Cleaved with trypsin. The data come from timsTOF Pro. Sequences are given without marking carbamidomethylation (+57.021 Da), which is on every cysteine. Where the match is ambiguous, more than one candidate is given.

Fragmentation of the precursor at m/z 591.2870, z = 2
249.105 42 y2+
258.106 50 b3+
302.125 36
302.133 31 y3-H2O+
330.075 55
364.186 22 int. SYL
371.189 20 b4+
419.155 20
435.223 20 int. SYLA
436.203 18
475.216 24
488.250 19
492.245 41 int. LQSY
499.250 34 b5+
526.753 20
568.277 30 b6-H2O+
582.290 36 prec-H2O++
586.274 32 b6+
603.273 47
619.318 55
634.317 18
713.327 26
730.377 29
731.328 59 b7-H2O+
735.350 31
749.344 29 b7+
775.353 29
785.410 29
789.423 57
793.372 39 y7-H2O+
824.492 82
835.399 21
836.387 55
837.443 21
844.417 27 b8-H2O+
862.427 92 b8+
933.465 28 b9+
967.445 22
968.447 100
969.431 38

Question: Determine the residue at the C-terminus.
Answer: E = glutamate.

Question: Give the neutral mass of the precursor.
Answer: By the relation M = (m/z − 1.00728) × 2, M is 1180.559 Da.

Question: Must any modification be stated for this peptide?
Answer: Negative.

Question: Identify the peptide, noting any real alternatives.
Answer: DAALQSYLATE
Confidence: secure, 99%

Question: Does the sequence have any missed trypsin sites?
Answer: Missed cleavages: none.

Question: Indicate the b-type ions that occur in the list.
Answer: b3, b4, b5, b6, b7, b8 and b9.